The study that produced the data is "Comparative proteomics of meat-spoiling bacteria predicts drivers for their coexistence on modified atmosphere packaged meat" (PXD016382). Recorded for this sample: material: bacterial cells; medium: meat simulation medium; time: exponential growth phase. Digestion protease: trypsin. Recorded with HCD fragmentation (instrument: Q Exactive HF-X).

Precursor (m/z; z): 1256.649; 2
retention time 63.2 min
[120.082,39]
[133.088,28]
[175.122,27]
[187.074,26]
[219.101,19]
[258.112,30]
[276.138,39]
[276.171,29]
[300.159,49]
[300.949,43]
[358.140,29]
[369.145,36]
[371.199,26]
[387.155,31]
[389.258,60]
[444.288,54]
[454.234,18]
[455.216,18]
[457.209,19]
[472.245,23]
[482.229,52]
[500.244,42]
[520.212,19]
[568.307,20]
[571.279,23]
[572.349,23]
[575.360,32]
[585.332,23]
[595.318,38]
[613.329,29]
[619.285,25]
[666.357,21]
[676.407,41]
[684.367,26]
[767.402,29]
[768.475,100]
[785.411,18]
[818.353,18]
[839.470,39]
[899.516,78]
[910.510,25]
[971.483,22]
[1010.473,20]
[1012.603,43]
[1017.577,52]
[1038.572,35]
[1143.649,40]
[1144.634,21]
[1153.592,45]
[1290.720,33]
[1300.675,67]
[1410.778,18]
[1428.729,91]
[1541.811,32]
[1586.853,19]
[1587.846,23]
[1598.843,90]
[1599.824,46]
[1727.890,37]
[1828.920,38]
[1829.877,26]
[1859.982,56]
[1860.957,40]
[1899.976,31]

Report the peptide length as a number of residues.
The peptide is 23 residues long.

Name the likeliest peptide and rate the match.
  EAGELLATEGIQFDQAYTSVLTR | 0.99

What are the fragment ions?
120.082	imm F
175.122	y1
187.074	int. GE
258.112	b3
276.138	int. QF
276.171	y2
300.159	int. GEL
369.145	b4-H2O
371.199	int. AGEL
387.155	b4
389.258	y3
472.245	a5
482.229	b5-H2O
500.244	b5
575.360	y5
585.332	a6
595.318	b6-H2O
613.329	b6
666.357	b7-H2O
676.407	y6
684.367	b7
767.402	b8-H2O
785.411	b8
839.470	y7
910.510	y8
971.483	b10
1038.572	y9
1153.592	y10
1300.675	y11
1428.729	y12
1541.811	y13
1598.843	y14
1727.890	y15
1828.920	y16
1899.976	y17

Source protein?
2,3-bisphosphoglycerate-dependent phosphoglycerate mutase (gpmA, A0A9Q3SWX6, Leuconostoc gasicomitatum), residues 38 to 60.

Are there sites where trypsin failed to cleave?
Count: 0.

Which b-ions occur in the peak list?
b3, b4, b5, b6, b7, b8 and b10.

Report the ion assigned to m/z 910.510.
m/z 910.510 = y8; the last 8 residues (AYTSVLTR), charge 1+.